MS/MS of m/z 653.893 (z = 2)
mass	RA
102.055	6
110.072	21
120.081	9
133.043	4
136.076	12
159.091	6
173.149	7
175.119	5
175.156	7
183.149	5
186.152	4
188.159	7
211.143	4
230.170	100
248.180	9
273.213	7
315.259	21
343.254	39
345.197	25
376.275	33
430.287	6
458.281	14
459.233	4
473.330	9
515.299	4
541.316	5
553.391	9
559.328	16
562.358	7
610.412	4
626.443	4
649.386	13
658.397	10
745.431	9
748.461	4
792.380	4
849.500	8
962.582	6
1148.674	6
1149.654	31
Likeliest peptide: (tmt)-DLTVSWK(tmt), 99%
Calculated mass: 1305.7698 Da | Share of listed intensity explained: 52% | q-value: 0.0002 | Measured neutral mass: 1305.771 Da | Termini: one end was not made by the enzyme
Matched peaks:
- 159.091: immonium W
- 230.170: tag ion
- 345.197: b(1)
- 376.275: y(1)
- 430.287: a(2)
- 458.281: b(2)
- 541.316: b(3)-H2O
- 559.328: b(3)
- 562.358: y(2)
- 649.386: y(3)
- 658.397: b(4)
- 745.431: b(5)
- 748.461: y(4)
- 849.500: y(5)
- 962.582: y(6)

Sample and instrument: Source organism: Equus caballus. The sample: material: saliva; mixed conditions: acute abdominal disease and healthy horses with pooled internal standard. Protease: trypsin. Measured on Q Exactive Plus.